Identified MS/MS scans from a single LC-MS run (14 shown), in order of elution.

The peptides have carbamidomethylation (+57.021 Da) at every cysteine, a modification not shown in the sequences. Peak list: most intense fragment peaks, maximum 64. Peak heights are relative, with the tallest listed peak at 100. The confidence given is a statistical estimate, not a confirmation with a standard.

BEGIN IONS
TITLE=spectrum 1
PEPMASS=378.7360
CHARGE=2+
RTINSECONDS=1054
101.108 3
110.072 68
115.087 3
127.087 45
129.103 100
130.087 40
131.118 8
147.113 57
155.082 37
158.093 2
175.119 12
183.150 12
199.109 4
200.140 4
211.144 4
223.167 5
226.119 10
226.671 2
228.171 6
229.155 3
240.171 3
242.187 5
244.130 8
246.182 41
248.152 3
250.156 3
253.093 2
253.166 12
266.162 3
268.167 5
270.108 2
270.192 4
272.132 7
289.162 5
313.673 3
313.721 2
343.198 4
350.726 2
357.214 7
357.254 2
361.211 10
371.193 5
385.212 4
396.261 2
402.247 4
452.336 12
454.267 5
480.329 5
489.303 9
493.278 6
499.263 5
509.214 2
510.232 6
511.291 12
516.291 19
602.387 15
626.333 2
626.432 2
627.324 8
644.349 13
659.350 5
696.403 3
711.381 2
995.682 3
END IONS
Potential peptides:
- GPLKDVK (confidence 99%)
Calculated mass: 755.4541 Da
Intensity explained: 63%
Matched peaks:
* 129.10 = y1-H2O
* 147.11 = y1
* 127.09 = a2
* 246.18 = y2
* 130.09 = y1-NH3
* 155.08 = b2
* 602.39 = y5
* 511.29 = b5
* 183.15 = int(PL-CO)
* 361.21 = y3
* 489.30 = y4
* 244.13 = int(KD)
* 357.21 = int(LKD)
* 493.28 = b5-H2O
* 228.17 = y2-H2O
* 454.27 = int(PLKD)
* 268.17 = b3
* 242.19 = int(LK)
* 343.20 = y3-H2O
* 211.14 = int(PL)
* 101.11 = imm K
* 250.16 = b3-H2O
* 240.17 = a3
* 229.16 = y2-NH3
* 396.26 = b4

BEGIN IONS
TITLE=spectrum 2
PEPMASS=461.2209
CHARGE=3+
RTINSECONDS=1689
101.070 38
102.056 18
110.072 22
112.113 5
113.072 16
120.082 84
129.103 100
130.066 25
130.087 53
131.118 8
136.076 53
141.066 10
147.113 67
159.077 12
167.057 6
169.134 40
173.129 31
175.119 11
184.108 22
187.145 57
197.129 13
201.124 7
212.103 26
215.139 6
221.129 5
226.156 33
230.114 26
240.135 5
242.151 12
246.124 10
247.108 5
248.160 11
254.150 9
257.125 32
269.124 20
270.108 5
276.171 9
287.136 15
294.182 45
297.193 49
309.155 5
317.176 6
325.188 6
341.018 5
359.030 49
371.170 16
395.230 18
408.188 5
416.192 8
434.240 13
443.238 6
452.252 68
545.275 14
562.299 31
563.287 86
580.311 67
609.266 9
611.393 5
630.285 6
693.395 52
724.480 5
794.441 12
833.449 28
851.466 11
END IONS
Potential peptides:
- EKSWELSNCTK (confidence 90%)
Calculated mass: 1380.6344 Da
Intensity explained: 19%
Matched peaks:
* 129.10 = y1-H2O
* 147.11 = y1
* 130.09 = y1-NH3
* 257.13 = b4-H2O²⁺
* 102.06 = a1
* 248.16 = y2
* 609.27 = y5
* 240.14 = b2-H2O
* 408.19 = y3
Further peaks fit a co-eluting peptide: AGTIQGTFK (2+), giving b3 230.11, y2 294.18, y3 395.23, y4 452.25, y5 580.31, y6 693.40, y7 794.44, y8 851.47

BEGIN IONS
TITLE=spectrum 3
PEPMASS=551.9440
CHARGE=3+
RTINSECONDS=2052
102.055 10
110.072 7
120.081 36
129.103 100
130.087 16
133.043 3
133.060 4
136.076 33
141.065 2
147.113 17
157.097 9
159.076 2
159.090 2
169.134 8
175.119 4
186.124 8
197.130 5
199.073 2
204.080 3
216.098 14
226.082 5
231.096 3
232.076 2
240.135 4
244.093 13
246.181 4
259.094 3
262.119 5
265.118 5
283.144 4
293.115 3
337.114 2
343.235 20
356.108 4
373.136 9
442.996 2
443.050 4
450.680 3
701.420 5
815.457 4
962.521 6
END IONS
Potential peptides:
- GVNEEYFNTEKPVK (confidence 99%)
Calculated mass: 1652.8046 Da
Intensity explained: 85%
Matched peaks:
* 129.10 = a2
* 120.08 = imm F
* 136.08 = imm Y
* 343.24 = y3
* 147.11 = y1
* 130.09 = y1-NH3
* 216.10 = int(NT)
* 244.09 = int(NE)
* 102.06 = imm E
* 157.10 = b2
* 373.14 = int(NEE)
* 169.13 = int(PV-CO)
* 962.52 = y8
* 262.12 = int(FN)
* 265.12 = int(EY-CO)
* 226.08 = int(NE-H2O)
* 197.13 = int(PV)
* 701.42 = y6
* 815.46 = y7
* 246.18 = y2
* 259.09 = int(EE)
* 231.10 = int(TE)
* 293.12 = int(EY)

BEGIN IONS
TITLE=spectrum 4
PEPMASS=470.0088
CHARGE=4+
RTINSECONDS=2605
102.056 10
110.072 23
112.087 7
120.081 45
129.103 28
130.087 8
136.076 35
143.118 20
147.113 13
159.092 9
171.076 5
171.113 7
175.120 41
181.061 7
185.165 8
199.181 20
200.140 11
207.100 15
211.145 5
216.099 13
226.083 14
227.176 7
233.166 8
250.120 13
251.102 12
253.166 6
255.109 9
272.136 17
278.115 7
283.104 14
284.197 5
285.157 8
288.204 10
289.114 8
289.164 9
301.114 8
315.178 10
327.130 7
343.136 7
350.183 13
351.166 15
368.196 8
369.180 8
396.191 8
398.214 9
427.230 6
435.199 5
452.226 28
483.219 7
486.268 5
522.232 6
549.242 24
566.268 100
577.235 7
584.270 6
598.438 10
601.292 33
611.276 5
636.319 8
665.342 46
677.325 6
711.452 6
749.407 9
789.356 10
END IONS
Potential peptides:
- IRTDDMGILIITHHNK (confidence 90%)
Calculated mass: 1875.9989 Da
Intensity explained: 18%
Protein: Component of SufBCD complex, ATP-binding component of ABC superfamily (sufC, A0A0B7GTI4)
Matched peaks:
* 601.29 = b5
* 129.10 = y1-H2O
* 110.07 = imm H
* 147.11 = y1
* 789.36 = b7
* 749.41 = y6
* 398.21 = y3
* 130.09 = y1-NH3
* 636.32 = y5
* 112.09 = imm R-NH3
* 253.17 = b2-NH3
* 584.27 = b5-NH3
* 486.27 = b4

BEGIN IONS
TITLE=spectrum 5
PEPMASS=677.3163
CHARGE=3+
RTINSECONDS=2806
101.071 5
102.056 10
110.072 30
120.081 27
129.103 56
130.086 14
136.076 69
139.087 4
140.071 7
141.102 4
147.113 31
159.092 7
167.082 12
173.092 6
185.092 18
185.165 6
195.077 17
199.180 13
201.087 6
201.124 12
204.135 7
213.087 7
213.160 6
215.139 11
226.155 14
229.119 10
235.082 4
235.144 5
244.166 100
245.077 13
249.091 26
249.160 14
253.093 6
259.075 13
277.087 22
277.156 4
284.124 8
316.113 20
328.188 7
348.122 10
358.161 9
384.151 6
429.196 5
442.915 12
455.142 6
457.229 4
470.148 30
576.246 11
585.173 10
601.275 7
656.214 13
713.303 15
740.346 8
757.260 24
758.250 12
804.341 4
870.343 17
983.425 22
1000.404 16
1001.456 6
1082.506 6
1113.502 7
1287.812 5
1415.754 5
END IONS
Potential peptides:
- M[Oxidation]EAEDLVIITADHGCDPK (confidence 99%)
Calculated mass: 2028.9132 Da
Intensity explained: 52%
Protein: Phosphopentomutase (deoB, A0AAE6M909)
Matched peaks:
* 244.17 = y2
* 129.10 = y1-H2O
* 147.11 = y1
* 110.07 = imm H
* 470.15 = int(DHGC)
* 249.09 = a2
* 277.09 = b2
* 316.11 = int(AED)
* 1000.40 = y9
* 713.30 = y6
* 130.09 = y1-NH3
* 226.16 = y2-H2O
* 259.08 = b2-H2O
* 576.25 = y5
* 348.12 = b3
* 102.06 = imm E
* 358.16 = int(EDL)
* 740.35 = b7-CH4SO
* 284.12 = b3-CH4SO
* 213.09 = b2-CH4SO
* 1113.50 = y10
* 328.19 = int(DLV)
* 429.20 = int(AEDL)
* 457.23 = int(EDLV)
* 804.34 = b7

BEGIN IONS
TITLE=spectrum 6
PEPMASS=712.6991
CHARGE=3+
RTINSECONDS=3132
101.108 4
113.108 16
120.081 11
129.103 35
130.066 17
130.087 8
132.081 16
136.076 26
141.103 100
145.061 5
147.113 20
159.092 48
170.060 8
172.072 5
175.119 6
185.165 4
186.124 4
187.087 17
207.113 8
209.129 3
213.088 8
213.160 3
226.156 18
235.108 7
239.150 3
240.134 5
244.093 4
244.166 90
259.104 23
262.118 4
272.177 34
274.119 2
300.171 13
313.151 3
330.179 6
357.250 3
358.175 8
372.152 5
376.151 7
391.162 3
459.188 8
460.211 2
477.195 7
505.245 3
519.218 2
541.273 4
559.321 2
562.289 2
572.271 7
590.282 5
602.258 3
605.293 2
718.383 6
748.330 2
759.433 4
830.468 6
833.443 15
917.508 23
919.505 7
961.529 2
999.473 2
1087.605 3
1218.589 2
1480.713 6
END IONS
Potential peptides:
- IWSGNVFNEQKPDYTIPK (confidence 90%)
Calculated mass: 2135.0688 Da
Intensity explained: 54%
Protein: Methionine--tRNA ligase (metG, A0A0B7GWC0)
Matched peaks:
* 244.17 = y2
* 159.09 = imm W
* 129.10 = y1-H2O
* 272.18 = a2
* 136.08 = imm Y
* 259.10 = int(SGN)
* 147.11 = y1
* 226.16 = y2-H2O
* 833.44 = y7
* 300.17 = b2
* 120.08 = imm F
* 358.18 = int(SGNV)
* 130.09 = y1-NH3
* 477.20 = int(PDYT)
* 376.15 = int(PDY)
* 718.38 = y6-H2O
* 590.28 = int(PDYTI)
* 372.15 = int(NEQ)
* 101.11 = imm K
* 391.16 = int(FNE)
* 357.25 = y3
* 961.53 = y8
* 519.22 = int(FNEQ)
Further peaks fit a co-eluting peptide: YATGISASLALAER (2+), giving y1 175.12, b2 235.11, y5 559.32, y7 759.43, y9 917.51, y11 1087.61

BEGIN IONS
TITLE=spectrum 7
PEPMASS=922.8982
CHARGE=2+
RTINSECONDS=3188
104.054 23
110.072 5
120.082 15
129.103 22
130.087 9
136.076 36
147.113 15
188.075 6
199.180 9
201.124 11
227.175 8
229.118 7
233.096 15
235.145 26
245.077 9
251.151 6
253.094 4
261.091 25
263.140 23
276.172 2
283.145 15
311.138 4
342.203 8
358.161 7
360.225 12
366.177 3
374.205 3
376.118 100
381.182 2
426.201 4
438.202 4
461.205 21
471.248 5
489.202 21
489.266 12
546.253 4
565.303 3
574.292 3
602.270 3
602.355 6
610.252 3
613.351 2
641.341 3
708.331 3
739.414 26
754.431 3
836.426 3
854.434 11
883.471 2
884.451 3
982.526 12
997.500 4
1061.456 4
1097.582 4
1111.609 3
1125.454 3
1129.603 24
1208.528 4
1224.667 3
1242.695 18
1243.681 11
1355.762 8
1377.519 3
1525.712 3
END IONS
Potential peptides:
- YVYFFGNGSAEGDGSM[Oxidation]K (confidence 90%)
Calculated mass: 1843.7723 Da
Intensity explained: 30%
Protein: Pyruvate, phosphate dikinase (ppdK, A0A0B7GVS2)
Matched peaks:
* 136.08 = imm Y
* 235.15 = a2
* 263.14 = b2
* 104.05 = imm M
* 129.10 = y1-H2O
* 120.08 = imm F
* 147.11 = y1
* 130.09 = y1-NH3
* 1208.53 = y13-CH4SO
* 438.20 = y4
* 426.20 = b3
* 546.25 = y6-CH4SO
* 1061.46 = y12-CH4SO
* 610.25 = y6
* 1125.45 = y12
* 374.21 = y4-CH4SO
* 381.18 = y3
Further peaks fit a co-eluting peptide: MEDILLFKDHLEGGVK (2+), giving b2 261.09, y4 360.23, b3 376.12, b4 489.20, y5 489.27, y6 602.36, y7 739.41, y8 854.43, y10 1129.60, y11 1242.70

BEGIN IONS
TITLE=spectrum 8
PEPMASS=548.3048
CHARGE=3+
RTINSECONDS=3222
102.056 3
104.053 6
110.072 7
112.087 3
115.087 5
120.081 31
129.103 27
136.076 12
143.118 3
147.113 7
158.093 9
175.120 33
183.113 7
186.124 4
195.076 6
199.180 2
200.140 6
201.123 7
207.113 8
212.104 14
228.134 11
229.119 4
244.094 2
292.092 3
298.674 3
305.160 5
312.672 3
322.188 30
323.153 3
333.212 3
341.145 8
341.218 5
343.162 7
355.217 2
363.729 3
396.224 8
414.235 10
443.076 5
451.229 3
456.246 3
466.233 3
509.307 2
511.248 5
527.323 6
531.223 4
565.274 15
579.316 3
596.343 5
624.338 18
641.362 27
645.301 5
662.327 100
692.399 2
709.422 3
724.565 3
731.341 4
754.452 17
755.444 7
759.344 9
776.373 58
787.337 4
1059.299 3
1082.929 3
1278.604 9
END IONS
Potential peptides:
- LGKDLNLLNPNEFR (confidence 99%)
Calculated mass: 1641.8839 Da
Intensity explained: 74%
Protein: Aspartate--tRNA ligase (aspS, A0A0B7GXJ0)
Matched peaks:
* 662.33 = y5
* 776.37 = y6
* 175.12 = y1
* 120.08 = imm F
* 322.19 = y2
* 641.36 = b6
* 624.34 = b6-NH3
* 754.45 = b7
* 565.27 = y4
* 212.10 = int(NP)
* 228.13 = int(LN)
* 414.24 = b4
* 158.09 = y1-NH3
* 759.34 = y6-NH3
* 341.15 = int(PNE)
* 396.22 = b4-H2O
* 343.16 = int(DLN)
* 201.12 = int(DL-CO)
* 527.32 = b5
* 200.14 = int(LN-CO)
* 305.16 = y2-NH3
* 645.30 = y5-NH3
* 341.22 = int(LNL)
* 186.12 = int(GK)
* 229.12 = int(DL)
* 451.23 = y3
* 143.12 = a2
* 112.09 = imm R-NH3
* 312.67 = b6-NH3²⁺
* 323.15 = y5-NH3²⁺
* 456.25 = int(DLNL)
* 102.06 = imm E
* 244.09 = int(NE)
* 509.31 = b5-H2O

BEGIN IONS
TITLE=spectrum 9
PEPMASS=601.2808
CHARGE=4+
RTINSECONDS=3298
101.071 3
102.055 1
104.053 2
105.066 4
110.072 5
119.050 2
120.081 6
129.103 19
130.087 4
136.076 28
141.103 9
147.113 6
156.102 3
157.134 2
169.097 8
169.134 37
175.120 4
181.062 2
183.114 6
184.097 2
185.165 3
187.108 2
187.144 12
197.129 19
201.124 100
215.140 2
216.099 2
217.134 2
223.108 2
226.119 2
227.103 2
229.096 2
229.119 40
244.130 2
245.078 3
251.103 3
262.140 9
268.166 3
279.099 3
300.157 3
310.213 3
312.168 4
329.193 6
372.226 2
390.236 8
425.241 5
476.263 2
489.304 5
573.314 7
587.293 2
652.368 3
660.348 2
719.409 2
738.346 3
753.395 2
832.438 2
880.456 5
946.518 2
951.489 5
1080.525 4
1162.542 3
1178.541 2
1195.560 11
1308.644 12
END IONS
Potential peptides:
- KHEDLDVYDYDVSYSPFPGR (confidence 90%)
Calculated mass: 2401.0863 Da
Intensity explained: 15%
Matched peaks:
* 136.08 = imm Y
* 573.31 = y5
* 120.08 = imm F
* 329.19 = y3
* 110.07 = imm H
* 175.12 = y1
* 312.17 = y3-NH3
* 738.35 = b6
* 476.26 = y4
* 660.35 = y6
* 102.06 = imm E
Further peaks fit a co-eluting peptide: DLAPVLDEANNYVKDK (3+), giving y1 147.11, b2 229.12, y2 262.14, b3 300.16, y3 390.24, y4 489.30, y5 652.37, y7 880.46, y8 951.49, y10 1195.56, y11 1308.64

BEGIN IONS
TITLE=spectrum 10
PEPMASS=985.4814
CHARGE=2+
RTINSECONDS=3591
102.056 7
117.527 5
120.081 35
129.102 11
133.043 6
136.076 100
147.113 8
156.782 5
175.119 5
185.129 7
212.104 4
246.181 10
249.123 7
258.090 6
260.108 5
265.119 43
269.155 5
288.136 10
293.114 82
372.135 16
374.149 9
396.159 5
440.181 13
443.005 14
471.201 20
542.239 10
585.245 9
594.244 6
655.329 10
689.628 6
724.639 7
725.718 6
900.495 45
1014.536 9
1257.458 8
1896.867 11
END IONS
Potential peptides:
- YEFASVCVNPCNVAIVK (confidence 90%)
Calculated mass: 1968.9438 Da
Intensity explained: 79%
Protein: Deoxyribose-phosphate aldolase (deoC, A0A0B7GYM3)
Matched peaks:
* 136.08 = imm Y
* 293.11 = b2
* 900.50 = y8
* 265.12 = a2
* 120.08 = imm F
* 471.20 = int(CVNP)
* 372.14 = int(NPC)
* 440.18 = b3
* 129.10 = y1-H2O
* 246.18 = y2
* 542.24 = int(PCNVA)
* 1014.54 = y9
* 374.15 = int(CVN)
* 147.11 = y1
* 185.13 = int(AI)
* 102.06 = imm E
* 133.04 = imm C(cam)
* 258.09 = int(PC)
* 260.11 = int(VC)
* 212.10 = int(NP)

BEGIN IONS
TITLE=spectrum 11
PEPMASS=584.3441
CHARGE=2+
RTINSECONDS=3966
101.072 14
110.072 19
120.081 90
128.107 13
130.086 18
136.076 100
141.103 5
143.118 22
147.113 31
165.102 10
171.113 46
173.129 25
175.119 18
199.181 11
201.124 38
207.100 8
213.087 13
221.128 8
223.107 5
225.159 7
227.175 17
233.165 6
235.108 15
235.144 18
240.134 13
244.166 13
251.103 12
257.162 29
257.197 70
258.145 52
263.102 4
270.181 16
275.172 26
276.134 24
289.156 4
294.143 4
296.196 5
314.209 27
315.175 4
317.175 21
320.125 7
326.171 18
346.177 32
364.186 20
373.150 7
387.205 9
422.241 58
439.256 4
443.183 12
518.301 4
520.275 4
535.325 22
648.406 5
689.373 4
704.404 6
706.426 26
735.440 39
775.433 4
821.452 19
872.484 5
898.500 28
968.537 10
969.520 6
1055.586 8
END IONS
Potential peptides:
- LGVYSLLFQK (confidence 99%)
Calculated mass: 1166.6699 Da
Intensity explained: 66%
Protein: Transcription antitermination protein NusB (nusB, A0A0B7GU81)
Matched peaks:
* 136.08 = imm Y
* 120.08 = imm F
* 422.24 = y3
* 258.15 = y2-NH3
* 171.11 = b2
* 735.44 = y6
* 201.12 = int(SL)
* 346.18 = int(YSL-H2O)
* 147.11 = y1
* 257.16 = y2-H2O
* 898.50 = y7
* 314.21 = int(SLL)
* 275.17 = y2
* 173.13 = int(SL-CO)
* 276.13 = int(FQ)
* 143.12 = a2
* 535.33 = y4
* 364.19 = int(YSL)
* 130.09 = y1-NH3
* 227.18 = int(LL)
* 270.18 = b3
* 101.07 = imm Q
* 251.10 = int(YS)
* 199.18 = int(LL-CO)
* 296.20 = int(SLL-H2O)
* 648.41 = y5
* 223.11 = int(YS-CO)
* 520.28 = b5
* 518.30 = y4-NH3

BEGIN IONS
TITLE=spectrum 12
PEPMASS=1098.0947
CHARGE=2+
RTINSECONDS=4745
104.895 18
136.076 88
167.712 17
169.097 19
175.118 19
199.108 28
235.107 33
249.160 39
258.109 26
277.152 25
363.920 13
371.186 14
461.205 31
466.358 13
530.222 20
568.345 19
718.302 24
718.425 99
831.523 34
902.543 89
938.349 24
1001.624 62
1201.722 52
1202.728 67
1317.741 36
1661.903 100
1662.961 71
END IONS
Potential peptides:
- LYAGEPTFDSLVAIAPVIYR (confidence 90%)
Calculated mass: 2194.1674 Da
Intensity explained: 72%
Matched peaks:
* 1661.90 = y15
* 718.43 = y6
* 902.54 = y8
* 136.08 = imm Y
* 1202.73 = y11 M+1
* 1001.62 = y9
* 1201.72 = y11
* 249.16 = a2
* 831.52 = y7
* 235.11 = int(YA)
* 199.11 = int(PT)
* 258.11 = int(AGE)
* 277.15 = b2
* 175.12 = y1
* 169.10 = int(AP)

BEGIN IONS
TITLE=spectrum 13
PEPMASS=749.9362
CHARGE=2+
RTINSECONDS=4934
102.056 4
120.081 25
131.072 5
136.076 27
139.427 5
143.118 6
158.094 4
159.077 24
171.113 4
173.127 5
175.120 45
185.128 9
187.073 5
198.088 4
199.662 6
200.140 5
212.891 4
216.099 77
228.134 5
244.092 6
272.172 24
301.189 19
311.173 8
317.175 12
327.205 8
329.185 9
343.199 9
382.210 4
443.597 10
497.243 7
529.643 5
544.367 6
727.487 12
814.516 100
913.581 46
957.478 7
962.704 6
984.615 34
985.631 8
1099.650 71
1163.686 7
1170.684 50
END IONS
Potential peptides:
- TGGLADAVSALALALR (confidence 99%)
Calculated mass: 1497.8515 Da
Intensity explained: 75%
Protein: Glycogen synthase (glgA, A0A0B7GT63)
Matched peaks:
* 814.52 = y8
* 216.10 = b3
* 1099.65 = y11
* 1170.68 = y12
* 913.58 = y9
* 175.12 = y1
* 984.62 = y10
* 159.08 = b2
* 301.19 = a4
* 727.49 = y7
* 329.19 = b4
* 343.20 = int(SALA)
* 185.13 = int(LA)
* 311.17 = b4-H2O
* 497.24 = b6-H2O
* 143.12 = int(GL-CO)
* 228.13 = int(GGL)
* 187.07 = int(AD)
* 171.11 = int(GL)
* 382.21 = b5-H2O
* 158.09 = y1-NH3
* 198.09 = b3-H2O

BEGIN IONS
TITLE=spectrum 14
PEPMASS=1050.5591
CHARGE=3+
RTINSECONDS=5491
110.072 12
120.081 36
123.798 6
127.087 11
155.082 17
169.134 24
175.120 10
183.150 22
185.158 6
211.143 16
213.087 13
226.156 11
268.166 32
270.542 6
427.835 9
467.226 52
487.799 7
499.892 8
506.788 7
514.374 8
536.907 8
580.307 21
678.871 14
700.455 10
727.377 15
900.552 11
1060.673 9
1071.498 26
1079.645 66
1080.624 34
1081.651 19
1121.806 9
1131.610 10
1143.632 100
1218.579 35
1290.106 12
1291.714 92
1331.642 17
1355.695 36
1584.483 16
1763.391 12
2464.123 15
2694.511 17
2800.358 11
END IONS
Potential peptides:
- DITHIFNTEFLPLGPVPDPM[Oxidation]QAWLILR (confidence 90%)
Calculated mass: 3148.6420 Da
Intensity explained: 63%
Protein: Aminotransferase class I/II-fold pyridoxal phosphate-dependent enzyme (FUT82_05765, A0AAE6IUN4)
Matched peaks:
* 1143.63 = y9
* 1291.71 = y11-CH4SO
* 467.23 = b4
* 120.08 = imm F
* 1355.70 = y11
* 1218.58 = b10
* 268.17 = int(PLG)
* 1071.50 = b9
* 183.15 = int(LP-CO)
* 580.31 = b5
* 155.08 = int(GP)
* 1331.64 = b11
* 211.14 = int(LP)
* 727.38 = b6
* 213.09 = int(PD)
* 110.07 = imm H
* 127.09 = int(GP-CO)
* 175.12 = y1
* 700.46 = y5
* 514.37 = y4

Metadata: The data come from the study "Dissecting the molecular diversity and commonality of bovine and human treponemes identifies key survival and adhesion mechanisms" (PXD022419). The sample: material: cell pellet. Proteins were digested with trypsin. What were the spectra measured on? Q Exactive.